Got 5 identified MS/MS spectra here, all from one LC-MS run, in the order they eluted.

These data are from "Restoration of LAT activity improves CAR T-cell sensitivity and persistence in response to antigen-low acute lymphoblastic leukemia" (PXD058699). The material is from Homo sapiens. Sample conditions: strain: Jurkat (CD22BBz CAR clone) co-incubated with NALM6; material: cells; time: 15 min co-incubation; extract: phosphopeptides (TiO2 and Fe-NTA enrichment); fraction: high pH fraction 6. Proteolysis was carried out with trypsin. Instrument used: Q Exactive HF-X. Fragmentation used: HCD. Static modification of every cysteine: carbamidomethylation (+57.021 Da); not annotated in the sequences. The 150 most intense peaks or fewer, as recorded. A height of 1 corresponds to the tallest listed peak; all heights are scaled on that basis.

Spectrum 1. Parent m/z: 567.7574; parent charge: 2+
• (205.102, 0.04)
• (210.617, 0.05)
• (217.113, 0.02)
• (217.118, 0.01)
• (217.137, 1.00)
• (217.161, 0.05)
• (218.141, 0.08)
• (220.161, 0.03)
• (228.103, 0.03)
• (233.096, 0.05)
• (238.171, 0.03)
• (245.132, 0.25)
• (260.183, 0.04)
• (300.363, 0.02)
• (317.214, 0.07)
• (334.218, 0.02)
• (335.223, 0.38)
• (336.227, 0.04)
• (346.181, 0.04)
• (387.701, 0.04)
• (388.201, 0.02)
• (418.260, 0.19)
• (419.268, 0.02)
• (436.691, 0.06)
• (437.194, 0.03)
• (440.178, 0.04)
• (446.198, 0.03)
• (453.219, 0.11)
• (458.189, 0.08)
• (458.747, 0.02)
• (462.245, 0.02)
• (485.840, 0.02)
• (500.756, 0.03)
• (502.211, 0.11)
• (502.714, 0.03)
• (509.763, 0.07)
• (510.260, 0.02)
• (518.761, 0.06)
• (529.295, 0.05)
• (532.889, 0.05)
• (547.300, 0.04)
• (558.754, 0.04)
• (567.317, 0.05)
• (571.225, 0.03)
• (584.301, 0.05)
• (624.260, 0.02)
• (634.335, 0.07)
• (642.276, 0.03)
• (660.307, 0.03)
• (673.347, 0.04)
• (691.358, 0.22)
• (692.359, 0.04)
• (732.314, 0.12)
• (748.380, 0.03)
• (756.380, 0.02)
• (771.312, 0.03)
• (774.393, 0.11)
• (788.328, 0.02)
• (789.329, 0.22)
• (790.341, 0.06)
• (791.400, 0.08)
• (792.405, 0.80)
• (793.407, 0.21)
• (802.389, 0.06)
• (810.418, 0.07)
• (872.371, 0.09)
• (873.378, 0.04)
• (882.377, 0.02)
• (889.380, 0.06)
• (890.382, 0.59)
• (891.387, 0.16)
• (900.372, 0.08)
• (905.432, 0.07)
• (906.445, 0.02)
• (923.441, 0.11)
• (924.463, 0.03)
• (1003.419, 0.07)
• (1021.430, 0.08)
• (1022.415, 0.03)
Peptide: LMTGSET[Phospho]PSK[Label:2H(4)]
Chance of being right: 85%
Runners-up: LMTGS[Phospho]ETPSK[Label:2H(4)] 15%
Assigned peaks for the leading candidate:
m/z 217.137: a2
m/z 792.405: y8-H3PO4
m/z 890.382: y8
m/z 335.223: y3
m/z 245.132: b2
m/z 789.329: y7
m/z 691.358: y7-H3PO4
m/z 793.407: y8-H3PO4 isotope
m/z 418.260: y4-H3PO4
m/z 891.387: y8 isotope
m/z 732.314: y6
m/z 923.441: y9-H3PO4
m/z 502.211: y9-H2O++
m/z 872.371: y8-H2O
m/z 1021.430: y9
m/z 218.141: a2 isotope
m/z 634.335: y6-H3PO4
m/z 317.214: y3-H2O
m/z 1003.419: y9-H2O
m/z 436.691: y8-H2O++
m/z 233.096: MT internal
m/z 336.227: y3 isotope
m/z 692.359: y7-H3PO4 isotope
m/z 205.102: MT-CO internal
m/z 558.754: prec-H2O++
m/z 873.378: y8-H2O isotope
m/z 346.181: b3
m/z 547.300: y5-H3PO4
m/z 238.171: y2
m/z 502.714: y9-H2O++ isotope
m/z 437.194: y8-H2O++ isotope
m/z 220.161: y2-H2O

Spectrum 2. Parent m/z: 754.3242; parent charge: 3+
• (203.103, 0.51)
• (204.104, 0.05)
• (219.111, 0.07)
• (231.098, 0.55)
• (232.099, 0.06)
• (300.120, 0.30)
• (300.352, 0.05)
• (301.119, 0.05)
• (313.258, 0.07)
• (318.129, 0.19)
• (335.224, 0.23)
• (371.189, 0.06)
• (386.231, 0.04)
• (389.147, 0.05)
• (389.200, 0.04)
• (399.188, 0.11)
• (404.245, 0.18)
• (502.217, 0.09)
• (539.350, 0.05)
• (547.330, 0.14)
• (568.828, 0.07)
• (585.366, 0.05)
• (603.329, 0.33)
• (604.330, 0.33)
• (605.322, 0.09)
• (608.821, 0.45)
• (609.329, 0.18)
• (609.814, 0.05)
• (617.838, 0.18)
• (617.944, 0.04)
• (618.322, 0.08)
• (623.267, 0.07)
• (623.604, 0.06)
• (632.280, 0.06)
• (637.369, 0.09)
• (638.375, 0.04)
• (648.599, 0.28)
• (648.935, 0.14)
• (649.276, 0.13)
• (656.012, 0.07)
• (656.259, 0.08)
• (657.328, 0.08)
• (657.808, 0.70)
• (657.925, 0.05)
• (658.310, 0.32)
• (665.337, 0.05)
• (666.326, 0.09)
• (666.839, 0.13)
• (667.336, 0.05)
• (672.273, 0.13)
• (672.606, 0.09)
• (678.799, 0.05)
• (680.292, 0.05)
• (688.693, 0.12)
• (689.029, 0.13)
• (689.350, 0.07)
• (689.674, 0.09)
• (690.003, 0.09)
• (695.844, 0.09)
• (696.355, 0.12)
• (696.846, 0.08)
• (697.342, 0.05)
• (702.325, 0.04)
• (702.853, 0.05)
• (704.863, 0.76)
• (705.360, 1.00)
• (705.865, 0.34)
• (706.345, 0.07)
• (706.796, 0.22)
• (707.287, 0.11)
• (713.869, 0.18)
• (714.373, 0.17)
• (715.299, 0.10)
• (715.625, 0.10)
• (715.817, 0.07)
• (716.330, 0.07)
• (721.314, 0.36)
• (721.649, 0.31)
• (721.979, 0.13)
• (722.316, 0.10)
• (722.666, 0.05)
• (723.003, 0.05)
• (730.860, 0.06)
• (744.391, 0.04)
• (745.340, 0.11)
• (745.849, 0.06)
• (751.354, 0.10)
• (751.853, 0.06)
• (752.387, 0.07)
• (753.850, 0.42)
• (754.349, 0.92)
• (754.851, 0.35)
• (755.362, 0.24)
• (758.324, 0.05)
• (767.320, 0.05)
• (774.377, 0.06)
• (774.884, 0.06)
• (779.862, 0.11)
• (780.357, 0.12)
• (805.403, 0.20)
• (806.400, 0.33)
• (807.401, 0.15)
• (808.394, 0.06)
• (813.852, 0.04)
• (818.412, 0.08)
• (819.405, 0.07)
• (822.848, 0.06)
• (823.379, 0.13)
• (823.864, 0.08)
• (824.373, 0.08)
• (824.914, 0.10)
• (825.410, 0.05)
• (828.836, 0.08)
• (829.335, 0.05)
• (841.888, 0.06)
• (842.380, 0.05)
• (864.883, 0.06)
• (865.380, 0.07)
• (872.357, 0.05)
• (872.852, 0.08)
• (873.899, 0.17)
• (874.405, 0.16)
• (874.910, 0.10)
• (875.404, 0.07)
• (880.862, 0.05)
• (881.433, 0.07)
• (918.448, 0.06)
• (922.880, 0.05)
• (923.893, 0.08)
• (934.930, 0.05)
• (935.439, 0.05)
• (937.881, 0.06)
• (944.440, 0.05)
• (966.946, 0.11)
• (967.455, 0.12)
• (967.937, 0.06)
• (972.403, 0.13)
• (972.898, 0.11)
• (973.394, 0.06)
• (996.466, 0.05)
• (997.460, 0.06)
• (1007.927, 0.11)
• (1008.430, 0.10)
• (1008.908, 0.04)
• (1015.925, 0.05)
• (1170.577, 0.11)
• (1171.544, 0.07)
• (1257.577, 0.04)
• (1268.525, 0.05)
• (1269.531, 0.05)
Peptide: TESVTSGPM[Oxidation]SPEGS[Phospho]PSK[Label:2H(4)]S[Phospho]PSK[Label:2H(4)]
Chance of being right: 85%
Runners-up: TESVTSGPM[Oxidation]S[Phospho]PEGSPSK[Label:2H(4)]S[Phospho]PSK[Label:2H(4)] 5%; TESVTSGPM[Oxidation]SPEGSPS[Phospho]K[Label:2H(4)]S[Phospho]PSK[Label:2H(4)] 5%
Assigned peaks for the leading candidate:
m/z 231.098: b2
m/z 203.103: a2
m/z 300.120: b3-H2O
m/z 335.224: y3
m/z 318.129: b3
m/z 404.245: y4-H3PO4
m/z 873.899: y17-H3PO4++
m/z 874.405: y17-H3PO4++ isotope
m/z 823.379: y16-H3PO4++
m/z 972.403: y18++
m/z 780.357: y15-H3PO4++ isotope
m/z 967.455: y19-H3PO4++ isotope
m/z 966.946: y19-H3PO4++
m/z 779.862: y15-H3PO4++
m/z 972.898: y18++ isotope
m/z 1170.577: y11-H3PO4
m/z 399.188: b4-H2O
m/z 751.354: y14-H3PO4++
m/z 874.910: y17-H3PO4++ 2nd isotope
m/z 502.217: y4
m/z 828.836: y15++
m/z 818.412: y7
m/z 872.852: y16++ isotope
m/z 973.394: y18++ 2nd isotope
m/z 751.853: y14-H3PO4++ isotope
m/z 232.099: b2 isotope
m/z 1269.531: y11 isotope
m/z 922.880: y17++
m/z 872.357: y16++
m/z 1268.525: y11
m/z 829.335: y15++ isotope
m/z 389.147: SGPM[Oxidation] internal
m/z 1015.925: y19++
m/z 842.380: b9-CH4SO
m/z 204.104: a2 isotope
m/z 1257.577: y12-H3PO4

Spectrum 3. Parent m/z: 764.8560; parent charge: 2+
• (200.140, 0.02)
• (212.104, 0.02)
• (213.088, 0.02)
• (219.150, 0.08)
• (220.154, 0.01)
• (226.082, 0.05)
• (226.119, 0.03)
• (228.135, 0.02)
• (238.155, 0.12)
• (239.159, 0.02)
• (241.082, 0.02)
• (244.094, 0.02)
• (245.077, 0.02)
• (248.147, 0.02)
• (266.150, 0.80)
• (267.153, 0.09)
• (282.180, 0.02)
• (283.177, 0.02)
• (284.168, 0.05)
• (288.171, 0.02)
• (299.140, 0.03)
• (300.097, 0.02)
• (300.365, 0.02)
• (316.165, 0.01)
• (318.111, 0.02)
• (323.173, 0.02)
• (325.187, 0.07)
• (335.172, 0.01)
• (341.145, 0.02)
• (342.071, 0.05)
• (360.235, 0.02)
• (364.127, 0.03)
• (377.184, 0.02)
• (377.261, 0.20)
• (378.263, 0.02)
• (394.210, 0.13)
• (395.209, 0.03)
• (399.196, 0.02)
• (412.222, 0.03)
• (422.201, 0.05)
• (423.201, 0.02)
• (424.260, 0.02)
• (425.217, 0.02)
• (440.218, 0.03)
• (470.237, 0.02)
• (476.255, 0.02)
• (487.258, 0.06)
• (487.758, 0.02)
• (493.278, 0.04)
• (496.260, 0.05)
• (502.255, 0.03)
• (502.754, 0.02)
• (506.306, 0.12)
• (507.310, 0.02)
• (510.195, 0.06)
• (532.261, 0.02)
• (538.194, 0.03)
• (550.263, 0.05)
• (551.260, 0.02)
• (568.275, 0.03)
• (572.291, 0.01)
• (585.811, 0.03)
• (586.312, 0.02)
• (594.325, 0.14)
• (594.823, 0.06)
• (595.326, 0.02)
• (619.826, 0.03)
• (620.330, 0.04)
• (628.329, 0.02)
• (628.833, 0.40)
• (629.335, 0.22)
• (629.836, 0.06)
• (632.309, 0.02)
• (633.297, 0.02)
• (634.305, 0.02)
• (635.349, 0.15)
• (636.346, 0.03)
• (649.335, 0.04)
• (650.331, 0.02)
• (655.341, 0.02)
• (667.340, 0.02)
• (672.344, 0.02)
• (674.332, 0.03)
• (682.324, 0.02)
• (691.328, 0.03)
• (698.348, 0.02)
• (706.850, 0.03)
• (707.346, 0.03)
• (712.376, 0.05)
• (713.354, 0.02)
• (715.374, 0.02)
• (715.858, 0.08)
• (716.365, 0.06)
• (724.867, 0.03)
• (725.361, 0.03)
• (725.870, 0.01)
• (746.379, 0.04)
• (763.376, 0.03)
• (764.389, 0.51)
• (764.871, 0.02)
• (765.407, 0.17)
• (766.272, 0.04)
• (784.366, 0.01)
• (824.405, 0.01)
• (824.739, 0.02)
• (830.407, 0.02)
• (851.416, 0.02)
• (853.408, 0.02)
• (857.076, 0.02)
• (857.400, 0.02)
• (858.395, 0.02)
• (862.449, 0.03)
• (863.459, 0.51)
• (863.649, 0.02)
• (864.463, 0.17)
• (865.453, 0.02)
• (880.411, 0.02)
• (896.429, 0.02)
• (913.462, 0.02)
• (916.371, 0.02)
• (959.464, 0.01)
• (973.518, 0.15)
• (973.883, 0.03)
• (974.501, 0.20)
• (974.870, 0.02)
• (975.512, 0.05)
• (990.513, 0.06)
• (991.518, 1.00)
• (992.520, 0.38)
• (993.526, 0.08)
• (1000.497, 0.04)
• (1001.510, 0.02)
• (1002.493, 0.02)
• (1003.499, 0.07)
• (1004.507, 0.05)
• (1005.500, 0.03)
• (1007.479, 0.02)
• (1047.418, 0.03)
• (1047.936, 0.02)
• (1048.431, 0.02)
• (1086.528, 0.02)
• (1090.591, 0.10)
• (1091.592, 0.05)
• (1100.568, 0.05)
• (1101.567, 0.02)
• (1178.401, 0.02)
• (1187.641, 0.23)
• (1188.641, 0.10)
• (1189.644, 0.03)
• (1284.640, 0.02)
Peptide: SSS[Phospho]PVQVEEEPVR[Label:13C(6)]
Chance of being right: 95%
Assigned peaks:
m/z 991.518: y8
m/z 863.459: y7
m/z 628.833: y11-H3PO4++
m/z 992.520: y8 isotope
m/z 1187.641: y10
m/z 629.335: y11-H3PO4++ isotope
m/z 377.261: y3
m/z 974.501: y8-NH3
m/z 864.463: y7 isotope
m/z 635.349: y5
m/z 973.518: y8-H2O
m/z 594.325: y10++
m/z 506.306: y4
m/z 1090.591: y9
m/z 1188.641: y10 isotope
m/z 993.526: y8 2nd isotope
m/z 715.858: prec-H3PO4++
m/z 325.187: PVQ internal
m/z 487.258: y8-H2O++
m/z 594.823: y10++ isotope
m/z 510.195: a5
m/z 629.836: y11-H3PO4++ 2nd isotope
m/z 716.365: prec-H3PO4++ isotope
m/z 975.512: y8-NH3 isotope
m/z 496.260: y8++
m/z 1091.592: y9 isotope
m/z 342.071: b3
m/z 746.379: y6-H2O
m/z 538.194: b5
m/z 585.811: y10-NH3++
m/z 568.275: b6-H3PO4
m/z 1189.644: y10 2nd isotope
m/z 440.218: b5-H3PO4
m/z 364.127: S[Phospho]PV internal
m/z 360.235: y3-NH3
m/z 595.326: y10++ 2nd isotope
m/z 341.145: b4-H3PO4
m/z 244.094: b3-H3PO4
m/z 507.310: y4 isotope
m/z 487.758: y8-H2O++ isotope
m/z 378.263: y3 isotope
m/z 672.344: y12-H3PO4++
m/z 424.260: PVQV internal
m/z 586.312: y10-NH3++ isotope
m/z 200.140: VQ-CO internal
m/z 667.340: b7-H3PO4
m/z 228.135: VQ internal

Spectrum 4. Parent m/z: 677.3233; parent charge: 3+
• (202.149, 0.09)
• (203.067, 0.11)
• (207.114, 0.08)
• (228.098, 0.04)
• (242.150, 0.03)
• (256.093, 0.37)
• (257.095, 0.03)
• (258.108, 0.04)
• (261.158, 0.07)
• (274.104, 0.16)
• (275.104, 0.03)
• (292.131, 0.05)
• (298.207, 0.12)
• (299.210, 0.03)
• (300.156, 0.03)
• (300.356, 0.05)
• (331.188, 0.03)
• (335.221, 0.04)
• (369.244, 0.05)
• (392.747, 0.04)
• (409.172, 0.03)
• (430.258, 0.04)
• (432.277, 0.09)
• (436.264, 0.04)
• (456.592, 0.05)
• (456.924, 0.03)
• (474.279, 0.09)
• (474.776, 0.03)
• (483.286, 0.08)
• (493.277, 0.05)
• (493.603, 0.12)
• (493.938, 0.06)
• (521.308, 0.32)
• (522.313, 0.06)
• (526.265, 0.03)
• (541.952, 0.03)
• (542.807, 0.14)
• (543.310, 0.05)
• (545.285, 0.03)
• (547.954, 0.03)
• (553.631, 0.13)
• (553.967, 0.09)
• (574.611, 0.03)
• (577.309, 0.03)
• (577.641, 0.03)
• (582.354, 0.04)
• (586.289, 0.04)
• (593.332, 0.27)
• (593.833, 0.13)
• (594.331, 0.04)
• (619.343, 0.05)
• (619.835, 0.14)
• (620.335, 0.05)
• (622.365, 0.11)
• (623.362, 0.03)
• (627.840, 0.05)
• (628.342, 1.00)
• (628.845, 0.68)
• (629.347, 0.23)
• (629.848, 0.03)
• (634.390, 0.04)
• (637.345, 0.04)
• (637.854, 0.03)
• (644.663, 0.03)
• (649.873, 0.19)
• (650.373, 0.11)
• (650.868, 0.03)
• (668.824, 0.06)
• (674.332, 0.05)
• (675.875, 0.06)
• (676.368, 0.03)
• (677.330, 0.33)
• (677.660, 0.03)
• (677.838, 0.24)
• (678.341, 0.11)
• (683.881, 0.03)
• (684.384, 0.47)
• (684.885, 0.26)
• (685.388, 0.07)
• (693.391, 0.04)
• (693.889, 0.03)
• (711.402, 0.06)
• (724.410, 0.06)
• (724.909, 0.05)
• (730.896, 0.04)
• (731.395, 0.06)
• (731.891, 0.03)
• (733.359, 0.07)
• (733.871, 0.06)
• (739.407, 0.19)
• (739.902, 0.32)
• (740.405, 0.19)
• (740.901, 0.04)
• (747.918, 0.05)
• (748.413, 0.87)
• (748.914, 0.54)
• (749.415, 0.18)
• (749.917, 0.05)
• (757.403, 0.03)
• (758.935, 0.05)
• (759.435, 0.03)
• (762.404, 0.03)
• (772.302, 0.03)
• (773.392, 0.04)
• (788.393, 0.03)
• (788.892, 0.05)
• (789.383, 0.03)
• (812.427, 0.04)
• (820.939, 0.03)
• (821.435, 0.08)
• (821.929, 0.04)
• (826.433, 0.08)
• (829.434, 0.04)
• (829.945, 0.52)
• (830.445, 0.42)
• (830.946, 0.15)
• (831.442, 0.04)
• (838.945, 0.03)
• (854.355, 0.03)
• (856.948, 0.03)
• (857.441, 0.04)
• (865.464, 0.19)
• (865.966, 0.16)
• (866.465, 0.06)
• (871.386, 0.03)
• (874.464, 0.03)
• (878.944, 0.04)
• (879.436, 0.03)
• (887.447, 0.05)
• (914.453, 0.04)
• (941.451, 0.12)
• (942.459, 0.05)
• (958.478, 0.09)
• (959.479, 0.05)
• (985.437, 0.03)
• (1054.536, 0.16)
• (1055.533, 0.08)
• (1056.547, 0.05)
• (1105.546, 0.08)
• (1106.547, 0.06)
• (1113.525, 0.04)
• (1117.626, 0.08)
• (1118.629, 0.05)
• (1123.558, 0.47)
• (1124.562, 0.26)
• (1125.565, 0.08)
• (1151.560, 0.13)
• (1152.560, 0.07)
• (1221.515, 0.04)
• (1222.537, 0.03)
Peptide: DSAYQS[Phospho]ITHYR[Label:13C(6)]PVSASR[Label:13C(6)]
Chance of being right: 99%
Assigned peaks:
m/z 748.413: y13-H3PO4++
m/z 748.914: y13-H3PO4++ isotope
m/z 829.945: y14-H3PO4++
m/z 684.384: y12-H3PO4++
m/z 830.445: y14-H3PO4++ isotope
m/z 256.093: b3-H2O
m/z 593.332: y10++
m/z 684.885: y12-H3PO4++ isotope
m/z 649.873: y11++
m/z 865.464: y15-H3PO4++
m/z 749.415: y13-H3PO4++ 2nd isotope
m/z 274.104: b3
m/z 865.966: y15-H3PO4++ isotope
m/z 830.946: y14-H3PO4++ 2nd isotope
m/z 542.807: y9++
m/z 593.833: y10++ isotope
m/z 203.067: b2
m/z 650.373: y11++ isotope
m/z 622.365: y6
m/z 474.279: y8++
m/z 685.388: y12-H3PO4++ 2nd isotope
m/z 522.313: YR[Label:13C(6)]PV internal
m/z 866.465: y15-H3PO4++ 2nd isotope
m/z 788.892: y13-NH3++
m/z 543.310: y9++ isotope
m/z 749.917: y13-H3PO4++ 3rd isotope
m/z 392.747: y7++
m/z 914.453: y15++
m/z 586.289: y14+++
m/z 594.331: y10++ 2nd isotope
m/z 831.442: y14-H3PO4++ 3rd isotope
m/z 878.944: y14++
m/z 474.776: y8++ isotope
m/z 985.437: b9-H3PO4
m/z 257.095: b3-H2O isotope
m/z 644.663: prec-H3PO4+++
m/z 788.393: y13-H2O++

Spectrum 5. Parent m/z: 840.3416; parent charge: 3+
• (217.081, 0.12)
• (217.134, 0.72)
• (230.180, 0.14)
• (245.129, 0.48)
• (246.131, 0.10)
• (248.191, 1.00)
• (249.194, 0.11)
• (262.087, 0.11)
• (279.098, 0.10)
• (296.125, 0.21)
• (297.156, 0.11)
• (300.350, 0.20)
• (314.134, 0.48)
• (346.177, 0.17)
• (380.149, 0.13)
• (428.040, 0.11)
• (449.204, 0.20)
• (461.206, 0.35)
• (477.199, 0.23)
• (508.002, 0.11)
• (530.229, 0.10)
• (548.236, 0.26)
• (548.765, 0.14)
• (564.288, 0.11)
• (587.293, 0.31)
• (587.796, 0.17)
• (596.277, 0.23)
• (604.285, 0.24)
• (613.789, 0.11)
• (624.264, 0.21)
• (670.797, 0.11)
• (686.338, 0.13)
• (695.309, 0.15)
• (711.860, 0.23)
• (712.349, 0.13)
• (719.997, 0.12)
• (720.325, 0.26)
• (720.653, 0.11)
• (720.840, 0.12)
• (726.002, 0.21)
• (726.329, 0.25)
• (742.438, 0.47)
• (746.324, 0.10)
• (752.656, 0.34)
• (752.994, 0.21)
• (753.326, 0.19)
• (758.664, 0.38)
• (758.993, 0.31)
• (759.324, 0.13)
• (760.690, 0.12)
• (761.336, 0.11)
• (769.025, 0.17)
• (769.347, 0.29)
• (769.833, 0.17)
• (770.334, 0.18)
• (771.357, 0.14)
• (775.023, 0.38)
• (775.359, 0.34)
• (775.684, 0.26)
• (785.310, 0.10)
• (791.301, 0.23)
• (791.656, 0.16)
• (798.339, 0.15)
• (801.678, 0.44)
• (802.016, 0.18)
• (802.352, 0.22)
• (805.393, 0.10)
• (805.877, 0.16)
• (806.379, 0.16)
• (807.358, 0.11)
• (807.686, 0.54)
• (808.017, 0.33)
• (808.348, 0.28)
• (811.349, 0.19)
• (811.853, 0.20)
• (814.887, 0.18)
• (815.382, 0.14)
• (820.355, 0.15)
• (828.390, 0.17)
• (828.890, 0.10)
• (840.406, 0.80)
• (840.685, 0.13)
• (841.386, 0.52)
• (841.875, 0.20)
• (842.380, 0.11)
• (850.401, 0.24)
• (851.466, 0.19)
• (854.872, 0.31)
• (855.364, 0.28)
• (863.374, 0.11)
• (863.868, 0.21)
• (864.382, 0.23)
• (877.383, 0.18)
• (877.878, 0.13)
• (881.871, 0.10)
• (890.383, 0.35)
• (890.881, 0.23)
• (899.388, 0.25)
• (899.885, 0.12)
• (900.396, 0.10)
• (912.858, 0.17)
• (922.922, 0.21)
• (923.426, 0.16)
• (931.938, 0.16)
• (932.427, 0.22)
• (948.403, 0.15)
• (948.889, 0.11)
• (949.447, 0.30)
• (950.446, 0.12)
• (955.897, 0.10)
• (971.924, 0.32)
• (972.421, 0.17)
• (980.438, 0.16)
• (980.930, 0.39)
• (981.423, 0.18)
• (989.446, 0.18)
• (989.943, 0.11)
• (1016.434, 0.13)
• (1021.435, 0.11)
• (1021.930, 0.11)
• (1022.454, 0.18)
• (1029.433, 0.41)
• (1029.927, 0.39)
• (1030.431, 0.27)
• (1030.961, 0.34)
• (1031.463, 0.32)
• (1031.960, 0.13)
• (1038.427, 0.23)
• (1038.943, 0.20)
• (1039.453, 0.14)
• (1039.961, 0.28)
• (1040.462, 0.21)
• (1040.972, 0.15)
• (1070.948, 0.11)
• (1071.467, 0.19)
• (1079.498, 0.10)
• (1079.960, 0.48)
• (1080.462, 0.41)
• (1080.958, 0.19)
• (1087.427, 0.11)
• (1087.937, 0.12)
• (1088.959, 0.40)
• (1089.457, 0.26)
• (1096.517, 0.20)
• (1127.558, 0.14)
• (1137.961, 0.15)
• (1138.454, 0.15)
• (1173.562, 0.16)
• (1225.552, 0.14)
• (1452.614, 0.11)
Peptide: FPTDYASTS[Phospho]EDEFGSNR[Label:13C(6)]NS[Phospho]PK[Label:2H(4)]
Chance of being right: 90%
Assigned peaks:
m/z 248.191: y2
m/z 217.134: a2
m/z 807.686: prec-H3PO4+++
m/z 314.134: PTD internal
m/z 245.129: b2
m/z 1088.959: y19-H3PO4++
m/z 980.930: y17-H3PO4++
m/z 461.206: b4
m/z 808.017: prec-H3PO4+++ isotope
m/z 949.447: y8
m/z 808.348: prec-H3PO4+++ 2nd isotope
m/z 1089.457: y19-H3PO4++ isotope
m/z 548.236: PTDYA internal
m/z 899.388: y16-H3PO4++
m/z 604.285: y10-H2O++
m/z 477.199: PTDY internal
m/z 596.277: a5
m/z 1038.427: y18-H3PO4++
m/z 932.427: y8-NH3
m/z 296.125: PTD-H2O internal
m/z 863.868: y15-H3PO4++
m/z 624.264: b5
m/z 1096.517: y9
m/z 851.466: y8-H3PO4
m/z 981.423: y17-H3PO4++ isotope
m/z 770.334: y13-H3PO4++ isotope
m/z 912.858: y15++
m/z 769.833: y13-H3PO4++
m/z 346.177: b3
m/z 1138.454: y19++ isotope
m/z 695.309: b6
m/z 1137.961: y19++
m/z 820.355: y14-H3PO4++
m/z 230.180: y2-H2O
m/z 548.765: y9++
m/z 1225.552: y10
m/z 686.338: y12-H3PO4++
m/z 950.446: y8 isotope
m/z 899.885: y16-H3PO4++ isotope
m/z 1087.937: y18++ isotope
m/z 670.797: y11++
m/z 564.288: y10-H3PO4++
m/z 249.194: y2 isotope
m/z 1087.427: y18++
m/z 1452.614: y12-NH3
m/z 1079.498: y9-NH3
m/z 805.393: y6
m/z 246.131: b2 isotope